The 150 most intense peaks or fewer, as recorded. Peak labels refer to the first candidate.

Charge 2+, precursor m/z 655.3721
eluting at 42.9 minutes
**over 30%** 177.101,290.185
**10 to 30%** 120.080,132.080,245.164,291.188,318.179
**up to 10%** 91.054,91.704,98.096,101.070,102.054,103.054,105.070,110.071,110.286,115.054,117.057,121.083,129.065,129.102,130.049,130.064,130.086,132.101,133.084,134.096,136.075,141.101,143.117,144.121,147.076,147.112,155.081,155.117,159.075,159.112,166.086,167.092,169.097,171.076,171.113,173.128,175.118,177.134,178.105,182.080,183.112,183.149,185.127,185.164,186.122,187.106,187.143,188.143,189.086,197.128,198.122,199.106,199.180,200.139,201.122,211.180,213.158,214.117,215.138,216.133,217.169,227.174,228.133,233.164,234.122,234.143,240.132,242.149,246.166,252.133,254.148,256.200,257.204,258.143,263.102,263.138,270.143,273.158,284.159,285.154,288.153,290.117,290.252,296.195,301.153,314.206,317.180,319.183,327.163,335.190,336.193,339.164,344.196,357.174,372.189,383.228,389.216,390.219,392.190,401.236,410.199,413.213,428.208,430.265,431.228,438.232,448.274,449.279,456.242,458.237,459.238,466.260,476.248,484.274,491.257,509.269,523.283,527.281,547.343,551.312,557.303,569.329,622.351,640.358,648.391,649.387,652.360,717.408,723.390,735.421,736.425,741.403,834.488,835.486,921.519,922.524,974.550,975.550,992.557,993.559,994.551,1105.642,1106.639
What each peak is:
ion	m/z
imm(F)	120.080
imm(F) isotope	121.083
y1-H2O	129.102
y1-NH3	130.086
y1	147.112
internal AS	159.075
internal SV-CO	159.112
internal SV-H2O	169.097
internal ST-H2O	171.076
internal TV-CO	173.128
a1	177.101
a1 isotope	178.105
internal TV-H2O	183.112
internal LA	185.127
internal VL-CO	185.164
internal SV	187.106
internal LT-CO	187.143
internal ST	189.086
internal LT-H2O	197.128
internal TV	201.122
internal VL	213.158
internal LT	215.138
y2-H2O	216.133
y2	234.143
internal ASV-H2O	240.132
internal ASV	258.143
internal VST-H2O	270.143
internal VST	288.153
a2	290.185
a2 isotope	291.188
internal TVL-H2O	296.195
internal TVL	314.206
y3-H2O	317.180
b2	318.179
b2 isotope	319.183
y3	335.190
y3 isotope	336.193
b3	389.216
b3 isotope	390.219
internal STVL	401.236
y4-H2O	430.265
y4	448.274
y4 isotope	449.279
b4-H2O	458.237
b4-H2O isotope	459.238
b4	476.248
y5	547.343
b5-H2O	557.303
y6	648.391
y7-H2O	717.408
y7	735.421
y7 isotope	736.425
y8	834.488
y8 isotope	835.486
y9	921.519
y9 isotope	922.524
y10-H2O	974.550
y10-H2O isotope	975.550
y10	992.557
y10 isotope	993.559
y11	1105.642
y11 isotope	1106.639
Peptide call: (cam)-FLASVSTVLTSK [35%]; alternatively (cam)-FIASVSTVLTSK [35%]
The sequence fits with Ile and with Leu.
Neutral mass: 1308.730 Da

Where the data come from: Peptides were generated by digestion with trypsin. Ion dissociation was performed by HCD.